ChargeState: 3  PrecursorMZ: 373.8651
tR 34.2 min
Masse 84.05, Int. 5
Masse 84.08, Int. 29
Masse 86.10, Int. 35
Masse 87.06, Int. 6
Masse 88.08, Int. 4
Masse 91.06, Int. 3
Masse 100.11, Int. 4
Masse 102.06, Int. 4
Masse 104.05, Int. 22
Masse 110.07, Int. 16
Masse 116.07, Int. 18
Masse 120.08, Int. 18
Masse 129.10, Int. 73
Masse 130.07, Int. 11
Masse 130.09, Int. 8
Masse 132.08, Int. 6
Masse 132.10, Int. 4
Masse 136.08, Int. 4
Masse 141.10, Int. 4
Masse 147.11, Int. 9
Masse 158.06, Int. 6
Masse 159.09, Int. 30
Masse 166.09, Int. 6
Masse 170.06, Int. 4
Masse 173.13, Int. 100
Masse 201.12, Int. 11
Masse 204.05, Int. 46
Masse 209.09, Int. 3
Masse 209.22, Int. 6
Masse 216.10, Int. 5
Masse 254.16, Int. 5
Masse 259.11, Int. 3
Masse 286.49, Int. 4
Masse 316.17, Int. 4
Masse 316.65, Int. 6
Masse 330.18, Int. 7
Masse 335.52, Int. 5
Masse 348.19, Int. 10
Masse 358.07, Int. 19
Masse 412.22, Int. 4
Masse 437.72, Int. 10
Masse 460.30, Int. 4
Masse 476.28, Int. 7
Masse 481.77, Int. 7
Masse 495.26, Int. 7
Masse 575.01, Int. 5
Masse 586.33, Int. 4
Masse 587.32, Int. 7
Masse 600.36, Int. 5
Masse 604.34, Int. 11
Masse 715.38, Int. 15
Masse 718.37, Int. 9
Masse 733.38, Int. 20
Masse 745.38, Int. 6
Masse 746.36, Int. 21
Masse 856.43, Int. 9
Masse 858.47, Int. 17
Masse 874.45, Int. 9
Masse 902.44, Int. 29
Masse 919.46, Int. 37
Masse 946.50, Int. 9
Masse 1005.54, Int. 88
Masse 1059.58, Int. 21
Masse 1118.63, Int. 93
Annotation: E-H2O immonium (84.05), K-NH3 immonium (84.08), L/I immonium (86.10), E immonium (102.06), y(1)-H2O (129.10), y(1)-NH3 (130.09), y(1) (147.11), W immonium (159.09), y(4)-NH3^2+ (166.09), a(2) (173.13), b(2) (201.12), y(4)-H2O (330.18), y(4) (348.19), y(5) (476.28), y(6)-H2O (586.33), y(6)-NH3 (587.32), y(6) (604.34), y(7)-H2O (715.38), y(7) (733.38), y(8)-NH3 (902.44), y(8) (919.46)
Top hit: SLWEQKGGSK
Confidence: 99%
Monoisotopic mass: 1118.5720 Da | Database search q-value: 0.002 | Order not fixed by the main ion series: S1-L2, G7-S9

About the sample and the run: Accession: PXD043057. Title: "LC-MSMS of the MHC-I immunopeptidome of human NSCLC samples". Material from Homo sapiens was analysed. Experimental condition: material: lung tumor tissue; clinical group: non-small cell lung carcinoma; extract: MHC class I immunoprecipitation (W6/32), eluted peptides. No enzymatic digestion preceded the measurement of these peptides. The mass spectrometer used for acquisition was orbitrap.